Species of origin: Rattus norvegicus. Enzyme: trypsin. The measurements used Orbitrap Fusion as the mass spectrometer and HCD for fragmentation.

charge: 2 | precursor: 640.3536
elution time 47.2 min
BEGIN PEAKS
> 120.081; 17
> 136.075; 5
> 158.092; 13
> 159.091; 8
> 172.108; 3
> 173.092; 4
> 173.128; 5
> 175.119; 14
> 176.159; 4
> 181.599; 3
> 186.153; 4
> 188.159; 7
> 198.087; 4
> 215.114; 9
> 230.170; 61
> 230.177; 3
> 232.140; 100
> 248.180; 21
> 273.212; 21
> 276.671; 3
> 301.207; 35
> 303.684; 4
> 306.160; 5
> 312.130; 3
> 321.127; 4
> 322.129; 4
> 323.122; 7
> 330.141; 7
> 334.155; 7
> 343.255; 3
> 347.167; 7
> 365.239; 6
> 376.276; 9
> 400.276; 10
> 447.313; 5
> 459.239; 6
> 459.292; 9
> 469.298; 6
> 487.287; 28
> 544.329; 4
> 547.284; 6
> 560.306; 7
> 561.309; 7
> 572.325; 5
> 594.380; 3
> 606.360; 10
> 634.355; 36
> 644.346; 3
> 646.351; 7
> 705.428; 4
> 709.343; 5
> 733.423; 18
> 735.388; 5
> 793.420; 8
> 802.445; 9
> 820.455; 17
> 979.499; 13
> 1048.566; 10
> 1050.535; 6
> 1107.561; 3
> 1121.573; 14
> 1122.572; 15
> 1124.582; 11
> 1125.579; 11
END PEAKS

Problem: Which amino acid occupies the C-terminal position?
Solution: Arginine, symbol R.

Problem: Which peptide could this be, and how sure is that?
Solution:
- (tmt)-AWFVSLDGR - very strong

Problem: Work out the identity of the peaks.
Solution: 232.140: y2; 230.170: whole tag; 634.355: b3; 301.207: b1; 487.287: b2; 273.212: a1; 733.423: b4; 120.081: imm(F); 820.455: b5; 175.119: y1; 979.499: y8; 158.092: y1-NH3; 606.360: a3; 1048.566: b7; 459.292: a2; 215.114: y2-NH3; 802.445: b5-H2O; 159.091: imm(W); 793.420: y7; 330.141: y3-NH3; 646.351: y6; 334.155: internal WF; 347.167: y3; 547.284: y5; 306.160: internal WF-CO; 705.428: a4

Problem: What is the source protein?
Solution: Family with sequence similarity 171, member A1 (Fam171a1, A0ABK0M7I5), residues 725 to 733 (other genes whose proteins hold it: 2).

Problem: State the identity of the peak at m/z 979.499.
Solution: At m/z 979.499: y8, corresponding to the last 8 residues (WFVSLDGR), charge 1+.

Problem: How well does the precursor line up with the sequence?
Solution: The calculated m/z equals 640.3535; accordingly, the error equals +0.2 ppm.

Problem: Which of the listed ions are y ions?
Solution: y1, y2, y3, y5, y6, y7 and y8.